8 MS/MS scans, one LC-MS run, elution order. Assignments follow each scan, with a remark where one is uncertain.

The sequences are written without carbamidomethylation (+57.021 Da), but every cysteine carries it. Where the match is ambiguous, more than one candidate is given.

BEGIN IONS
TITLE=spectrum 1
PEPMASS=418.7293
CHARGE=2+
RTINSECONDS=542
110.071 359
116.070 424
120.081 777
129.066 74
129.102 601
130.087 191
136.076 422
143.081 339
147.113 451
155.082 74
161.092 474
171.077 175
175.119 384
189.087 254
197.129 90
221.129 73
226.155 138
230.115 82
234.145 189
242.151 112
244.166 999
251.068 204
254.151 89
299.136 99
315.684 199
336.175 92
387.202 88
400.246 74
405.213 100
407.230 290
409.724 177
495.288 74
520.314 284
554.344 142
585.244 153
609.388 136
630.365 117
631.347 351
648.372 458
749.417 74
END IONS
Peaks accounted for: 147.113 is y(1); 407.230 is y(3); 520.314 is y(4); 648.372 is y(5); 749.417 is y(6); 189.087 is b(2); 129.102 is y(1)-H2O; 130.087 is y(1)-NH3; 631.347 is y(5)-NH3; 171.077 is b(2)-H2O; 299.136 is b(3)-H2O; 161.092 is a(2); 409.724 is parent-H2O++
Proposed sequence: STQIIM(+15.99)K (prob. 95%)
Theoretical neutral mass: 835.4473 Da; Matched intensity: 39%; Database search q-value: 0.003; Protein: Uncharacterized protein (F2P81_011986, A0A6A4T092); Position in protein: 64-70; Protein's organism: Scophthalmus maximus

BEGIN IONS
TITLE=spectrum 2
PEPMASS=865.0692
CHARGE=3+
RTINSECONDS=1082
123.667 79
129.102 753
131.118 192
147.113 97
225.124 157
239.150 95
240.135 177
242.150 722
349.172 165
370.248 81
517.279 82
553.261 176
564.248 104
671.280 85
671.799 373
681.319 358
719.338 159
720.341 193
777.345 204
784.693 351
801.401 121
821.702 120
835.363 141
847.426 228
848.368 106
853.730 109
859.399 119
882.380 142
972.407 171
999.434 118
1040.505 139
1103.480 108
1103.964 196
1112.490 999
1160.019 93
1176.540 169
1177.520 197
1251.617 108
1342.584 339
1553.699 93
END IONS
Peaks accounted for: no ion series assigned
Proposed sequence: unassigned

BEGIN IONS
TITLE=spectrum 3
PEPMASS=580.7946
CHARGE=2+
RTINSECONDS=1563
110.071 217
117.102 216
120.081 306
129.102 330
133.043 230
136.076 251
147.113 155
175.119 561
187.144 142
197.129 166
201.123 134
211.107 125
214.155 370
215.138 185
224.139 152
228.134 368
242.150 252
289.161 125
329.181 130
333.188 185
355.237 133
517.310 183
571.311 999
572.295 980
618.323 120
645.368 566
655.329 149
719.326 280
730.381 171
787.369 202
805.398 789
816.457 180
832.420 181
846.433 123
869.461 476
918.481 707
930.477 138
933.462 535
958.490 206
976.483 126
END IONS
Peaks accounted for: 175.119 is y(1); 289.161 is y(3); 572.295 is y(5); 719.326 is y(6); 832.420 is y(7); 933.462 is y(8); 228.134 is b(2); 329.181 is b(3); 655.329 is y(6)-CH4SO; 869.461 is y(8)-CH4SO; 211.107 is b(2)-NH3
Proposed sequence: VQTIM(+15.99)PWGGR (prob. 85%); none of these (prob. 15%)
Theoretical neutral mass: 1159.5808 Da; Matched intensity: 33%; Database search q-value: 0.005

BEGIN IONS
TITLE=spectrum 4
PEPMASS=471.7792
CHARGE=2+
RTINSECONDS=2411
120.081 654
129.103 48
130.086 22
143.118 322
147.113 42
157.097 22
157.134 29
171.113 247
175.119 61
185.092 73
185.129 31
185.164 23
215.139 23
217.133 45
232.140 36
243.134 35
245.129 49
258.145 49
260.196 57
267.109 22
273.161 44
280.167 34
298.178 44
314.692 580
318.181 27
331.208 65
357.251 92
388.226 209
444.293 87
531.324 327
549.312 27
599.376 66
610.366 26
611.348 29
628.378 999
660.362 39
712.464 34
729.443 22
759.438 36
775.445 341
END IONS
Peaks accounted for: no ion series assigned
Proposed sequence: unidentified

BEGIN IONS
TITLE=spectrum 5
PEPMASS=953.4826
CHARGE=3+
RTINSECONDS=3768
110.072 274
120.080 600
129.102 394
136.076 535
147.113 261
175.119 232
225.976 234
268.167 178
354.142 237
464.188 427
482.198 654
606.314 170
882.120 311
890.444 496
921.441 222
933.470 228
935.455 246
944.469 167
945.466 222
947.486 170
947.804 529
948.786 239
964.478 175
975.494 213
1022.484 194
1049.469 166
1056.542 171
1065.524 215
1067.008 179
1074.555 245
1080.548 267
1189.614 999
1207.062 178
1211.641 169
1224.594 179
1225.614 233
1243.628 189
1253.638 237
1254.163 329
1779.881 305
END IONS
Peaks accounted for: no ion series assigned
Proposed sequence: not identified

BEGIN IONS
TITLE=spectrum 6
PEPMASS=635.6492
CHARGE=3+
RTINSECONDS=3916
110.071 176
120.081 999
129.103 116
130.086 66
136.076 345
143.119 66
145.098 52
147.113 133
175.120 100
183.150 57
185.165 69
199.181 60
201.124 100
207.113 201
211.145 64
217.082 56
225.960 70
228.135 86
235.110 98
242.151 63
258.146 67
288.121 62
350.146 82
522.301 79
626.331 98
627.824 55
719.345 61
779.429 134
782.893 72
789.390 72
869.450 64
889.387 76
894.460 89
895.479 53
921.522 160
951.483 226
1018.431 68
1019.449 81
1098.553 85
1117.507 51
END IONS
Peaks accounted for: no ion series assigned
Proposed sequence: none found

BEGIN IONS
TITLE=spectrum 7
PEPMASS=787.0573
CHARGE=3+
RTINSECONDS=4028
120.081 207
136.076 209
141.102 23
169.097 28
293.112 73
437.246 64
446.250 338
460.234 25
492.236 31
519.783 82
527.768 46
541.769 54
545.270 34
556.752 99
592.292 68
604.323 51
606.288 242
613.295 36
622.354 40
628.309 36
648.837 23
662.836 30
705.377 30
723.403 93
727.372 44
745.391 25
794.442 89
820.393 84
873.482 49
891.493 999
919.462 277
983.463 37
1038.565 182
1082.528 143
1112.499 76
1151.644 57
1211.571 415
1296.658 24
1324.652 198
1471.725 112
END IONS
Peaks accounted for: no ion series assigned
Proposed sequence: no confident match

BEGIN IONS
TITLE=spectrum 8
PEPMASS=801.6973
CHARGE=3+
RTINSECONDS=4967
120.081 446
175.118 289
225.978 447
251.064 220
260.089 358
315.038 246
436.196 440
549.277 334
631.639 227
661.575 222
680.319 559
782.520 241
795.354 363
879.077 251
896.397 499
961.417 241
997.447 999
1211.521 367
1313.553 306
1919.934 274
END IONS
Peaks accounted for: 175.118 is y(1); 436.196 is y(3); 549.277 is y(4); 680.319 is y(5); 795.354 is y(6); 896.397 is y(7); 997.447 is y(8); 1211.521 is y(10); 260.089 is b(3); 120.081 is immonium F
Proposed sequence: DGSFMEPTLLTDVTTDMLCTR (prob. 90%)
Theoretical neutral mass: 2402.0804 Da; Matched intensity: 64%; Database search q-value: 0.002

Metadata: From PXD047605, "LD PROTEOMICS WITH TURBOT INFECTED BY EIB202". The material is from Scophthalmus maximus. Digested with trypsin. How were the spectra acquired? On Q Exactive HF, using HCD.